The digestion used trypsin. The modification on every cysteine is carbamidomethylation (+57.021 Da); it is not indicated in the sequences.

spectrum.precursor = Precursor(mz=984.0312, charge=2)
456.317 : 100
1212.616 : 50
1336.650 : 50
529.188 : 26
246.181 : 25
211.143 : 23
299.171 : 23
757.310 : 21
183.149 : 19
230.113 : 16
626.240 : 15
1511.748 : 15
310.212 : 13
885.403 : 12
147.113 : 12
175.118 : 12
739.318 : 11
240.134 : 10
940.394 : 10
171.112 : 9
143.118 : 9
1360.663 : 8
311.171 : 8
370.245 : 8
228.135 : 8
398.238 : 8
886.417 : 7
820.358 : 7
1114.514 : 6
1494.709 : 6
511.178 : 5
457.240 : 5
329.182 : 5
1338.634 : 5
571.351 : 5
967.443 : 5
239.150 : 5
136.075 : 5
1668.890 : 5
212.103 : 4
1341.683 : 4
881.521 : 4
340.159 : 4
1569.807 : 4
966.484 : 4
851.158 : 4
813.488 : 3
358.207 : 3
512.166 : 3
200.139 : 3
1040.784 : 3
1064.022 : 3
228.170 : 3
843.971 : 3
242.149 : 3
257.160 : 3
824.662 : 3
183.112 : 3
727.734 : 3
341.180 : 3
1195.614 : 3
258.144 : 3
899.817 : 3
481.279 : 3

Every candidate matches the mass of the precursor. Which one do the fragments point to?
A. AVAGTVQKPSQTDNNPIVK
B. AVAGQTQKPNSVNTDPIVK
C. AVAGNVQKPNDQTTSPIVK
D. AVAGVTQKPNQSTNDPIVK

AVAGVTQKPNQSTNDPIVK, option D.

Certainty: secure, 99%
Fragment annotation: 143.118 a2 | 147.113 y1 | 171.112 b2 | 183.149 internal PI-CO | 211.143 internal PI | 212.103 internal PN | 228.135 internal VAG | 228.170 y2-H2O | 230.113 internal TQ | 240.134 internal GVT-H2O | 242.149 b3 | 246.181 y2 | 257.160 internal QK | 258.144 internal GVT | 299.171 b4 | 310.212 internal PIV | 311.171 internal VTQ-H2O | 329.182 internal VTQ | 340.159 internal PNQ | 358.207 internal TQK | 370.245 a5 | 398.238 b5 | 456.317 y4 | 481.279 b6-H2O | 1212.616 y11 | 1494.709 b15-NH3 | 1511.748 b15 | 1569.807 y14 | 1668.890 y15